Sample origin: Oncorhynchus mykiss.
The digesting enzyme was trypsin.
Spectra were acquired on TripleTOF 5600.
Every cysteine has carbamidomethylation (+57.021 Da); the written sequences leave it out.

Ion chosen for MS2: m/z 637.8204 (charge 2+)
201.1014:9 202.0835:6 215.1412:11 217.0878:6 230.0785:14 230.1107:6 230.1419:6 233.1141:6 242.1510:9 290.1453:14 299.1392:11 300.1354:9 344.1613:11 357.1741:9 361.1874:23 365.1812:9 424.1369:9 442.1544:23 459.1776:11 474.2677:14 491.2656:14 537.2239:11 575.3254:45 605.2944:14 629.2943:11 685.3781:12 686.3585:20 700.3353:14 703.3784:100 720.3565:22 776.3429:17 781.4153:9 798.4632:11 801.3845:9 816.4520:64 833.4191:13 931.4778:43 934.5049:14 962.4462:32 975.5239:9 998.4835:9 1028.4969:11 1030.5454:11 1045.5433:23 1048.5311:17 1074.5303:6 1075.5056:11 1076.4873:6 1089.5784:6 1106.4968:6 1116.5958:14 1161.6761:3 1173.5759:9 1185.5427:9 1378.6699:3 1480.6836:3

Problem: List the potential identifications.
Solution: TGANDLQTLADR
Confidence: 99%

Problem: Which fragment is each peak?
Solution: 202.0835 (int. ND-CO), 215.1412 (int. TL), 230.0785 (int. ND), 230.1107 (b3), 242.1510 (int. LQ), 290.1453 (y2), 344.1613 (b4), 361.1874 (y3), 442.1544 (b5-NH3), 459.1776 (b5), 474.2677 (y4), 575.3254 (y5), 686.3585 (y6-NH3), 700.3353 (b7), 703.3784 (y6), 801.3845 (b8), 816.4520 (y7), 931.4778 (y8), 1028.4969 (y9-NH3), 1045.5433 (y9), 1173.5759 (y11)

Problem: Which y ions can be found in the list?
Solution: y2, y3, y4, y5, y6, y7, y8, y9 and y11.

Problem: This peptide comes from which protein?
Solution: 3'(2'),5'-bisphosphate nucleotidase 1 (bpnt1, A0A8K9UZE6), residues 77 to 88; number of other genes with the same peptide: 4.

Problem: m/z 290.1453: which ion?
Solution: m/z 290.1453, ion y2, the last 2 residues (DR), charge 1+.